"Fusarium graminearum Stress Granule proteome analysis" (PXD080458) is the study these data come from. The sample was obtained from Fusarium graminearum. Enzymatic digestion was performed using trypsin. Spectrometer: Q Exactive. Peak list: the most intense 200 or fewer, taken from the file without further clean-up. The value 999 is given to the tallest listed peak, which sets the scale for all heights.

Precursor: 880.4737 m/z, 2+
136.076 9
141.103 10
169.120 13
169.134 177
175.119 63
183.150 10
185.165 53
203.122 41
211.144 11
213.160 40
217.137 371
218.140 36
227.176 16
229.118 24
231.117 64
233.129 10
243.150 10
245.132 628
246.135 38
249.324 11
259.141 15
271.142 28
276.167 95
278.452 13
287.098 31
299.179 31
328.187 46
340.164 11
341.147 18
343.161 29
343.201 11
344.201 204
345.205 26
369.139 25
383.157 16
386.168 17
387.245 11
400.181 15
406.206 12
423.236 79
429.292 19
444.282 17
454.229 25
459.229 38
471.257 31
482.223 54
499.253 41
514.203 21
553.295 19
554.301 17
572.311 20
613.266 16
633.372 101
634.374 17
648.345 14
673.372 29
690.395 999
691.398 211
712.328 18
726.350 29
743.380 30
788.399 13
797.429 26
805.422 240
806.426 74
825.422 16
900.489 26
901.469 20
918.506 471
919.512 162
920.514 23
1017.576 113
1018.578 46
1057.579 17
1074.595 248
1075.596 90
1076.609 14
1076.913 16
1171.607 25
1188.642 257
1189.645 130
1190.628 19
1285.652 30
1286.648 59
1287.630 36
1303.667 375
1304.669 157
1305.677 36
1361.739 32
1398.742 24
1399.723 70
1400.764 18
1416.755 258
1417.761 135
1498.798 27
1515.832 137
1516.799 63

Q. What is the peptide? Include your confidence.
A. IMVLDNGVLDGPLFTR
How sure: 99%
Other contenders: none

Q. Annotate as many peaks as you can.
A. 175.119 y1, 183.150 int(PL-CO), 185.165 int(VL-CO), 203.122 int(MV-CO), 211.144 int(PL), 213.160 int(VL), 217.137 a2, 218.140 a2 M+1, 229.118 int(LD), 231.117 int(MV), 245.132 b2, 246.135 b2 M+1, 259.141 y2-NH3, 271.142 int(NGV), 276.167 y2, 287.098 int(DNG), 328.187 int(VLD), 343.161 int(LDN), 344.201 b3, 345.205 b3 M+1, 386.168 int(DNGV), 400.181 int(LDNG), 406.206 y3-NH3, 423.236 y3, 459.229 int(MVLD), 572.311 b5, 633.372 y5, 634.374 y5 M+1, 673.372 y6-NH3, 690.395 y6, 691.398 y6 M+1, 726.350 b7-NH3, 743.380 b7, 788.399 y7-NH3, 805.422 y7, 806.426 y7 M+1, 825.422 b8-NH3, 900.489 y8-H2O, 918.506 y8, 919.512 y8 M+1, 920.514 y8 M+2, 1017.576 y9, 1018.578 y9 M+1, 1057.579 y10-NH3, 1074.595 y10, 1075.596 y10 M+1, 1076.609 y10 M+2, 1171.607 y11-NH3, 1188.642 y11, 1189.645 y11 M+1, 1285.652 y12-H2O, 1286.648 y12-NH3, 1303.667 y12, 1304.669 y12 M+1, 1305.677 y12 M+2, 1398.742 y13-H2O, 1399.723 y13-NH3, 1416.755 y13, 1417.761 y13 M+1, 1498.798 y14-NH3, 1515.832 y14

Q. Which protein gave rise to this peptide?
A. Translation initiation factor 3 C-terminal domain-containing protein (FUG_LOCUS237187, A0A2H3GR28, Gibberella zeae), residues 105 to 120.